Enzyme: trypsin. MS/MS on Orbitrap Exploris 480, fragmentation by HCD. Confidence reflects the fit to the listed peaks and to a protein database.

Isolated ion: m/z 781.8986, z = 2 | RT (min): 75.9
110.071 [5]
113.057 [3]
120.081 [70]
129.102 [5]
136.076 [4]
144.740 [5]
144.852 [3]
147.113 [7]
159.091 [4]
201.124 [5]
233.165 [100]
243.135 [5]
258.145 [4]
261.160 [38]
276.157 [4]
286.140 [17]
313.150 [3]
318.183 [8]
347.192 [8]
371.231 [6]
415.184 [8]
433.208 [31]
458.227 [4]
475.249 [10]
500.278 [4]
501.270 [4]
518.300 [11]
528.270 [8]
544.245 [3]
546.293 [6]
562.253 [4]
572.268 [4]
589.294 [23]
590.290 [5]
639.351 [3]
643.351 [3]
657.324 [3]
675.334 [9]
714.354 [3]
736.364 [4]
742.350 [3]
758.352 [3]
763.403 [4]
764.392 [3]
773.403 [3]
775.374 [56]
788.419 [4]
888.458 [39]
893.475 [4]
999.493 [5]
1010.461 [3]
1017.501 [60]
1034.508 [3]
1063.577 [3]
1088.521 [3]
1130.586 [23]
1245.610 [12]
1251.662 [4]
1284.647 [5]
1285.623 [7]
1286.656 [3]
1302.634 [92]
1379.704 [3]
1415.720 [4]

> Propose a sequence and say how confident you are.
FLGDIEIWNQAEK
Reliability: 99%

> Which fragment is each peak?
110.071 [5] [?]
113.057 [3] [?]
120.081 [70] [imm. F]
129.102 [5] [y1-H2O]
136.076 [4] [?]
144.740 [5] [?]
144.852 [3] [?]
147.113 [7] [y1]
159.091 [4] [imm. W]
201.124 [5] [?]
233.165 [100] [a2]
243.135 [5] [int(IE)]
258.145 [4] [y2-H2O]
261.160 [38] [b2]
276.157 [4] [y2]
286.140 [17] [int(LGD)]
313.150 [3] [?]
318.183 [8] [b3]
347.192 [8] [y3]
371.231 [6] [?]
415.184 [8] [int(GDIE)]
433.208 [31] [b4]
458.227 [4] [y4-NH3]
475.249 [10] [y4]
500.278 [4] [?]
501.270 [4] [?]
518.300 [11] [a5]
528.270 [8] [?]
544.245 [3] [?]
546.293 [6] [b5]
562.253 [4] [?]
572.268 [4] [y5-NH3]
589.294 [23] [y5]
590.290 [5] [?]
639.351 [3] [?]
643.351 [3] [?]
657.324 [3] [b6-H2O]
675.334 [9] [b6]
714.354 [3] [?]
736.364 [4] [?]
742.350 [3] [?]
758.352 [3] [y6-NH3]
763.403 [4] [?]
764.392 [3] [?]
773.403 [3] [?]
775.374 [56] [y6]
788.419 [4] [b7]
888.458 [39] [y7]
893.475 [4] [?]
999.493 [5] [y8-H2O]
1010.461 [3] [?]
1017.501 [60] [y8]
1034.508 [3] [?]
1063.577 [3] [?]
1088.521 [3] [?]
1130.586 [23] [y9]
1245.610 [12] [y10]
1251.662 [4] [?]
1284.647 [5] [?]
1285.623 [7] [?]
1286.656 [3] [?]
1302.634 [92] [y11]
1379.704 [3] [?]
1415.720 [4] [y12]

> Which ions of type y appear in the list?
y1, y2, y3, y4, y5, y6, y7, y8, y9, y10, y11 and y12.

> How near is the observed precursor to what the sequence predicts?
From the calculated m/z, 781.8961, an error of +3.2 ppm follows.

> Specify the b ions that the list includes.
b2, b3, b4, b5, b6 and b7.

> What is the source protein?
Threonine--tRNA ligase 1, cytoplasmic (Tars1, Q9D0R2), residues 504 to 516.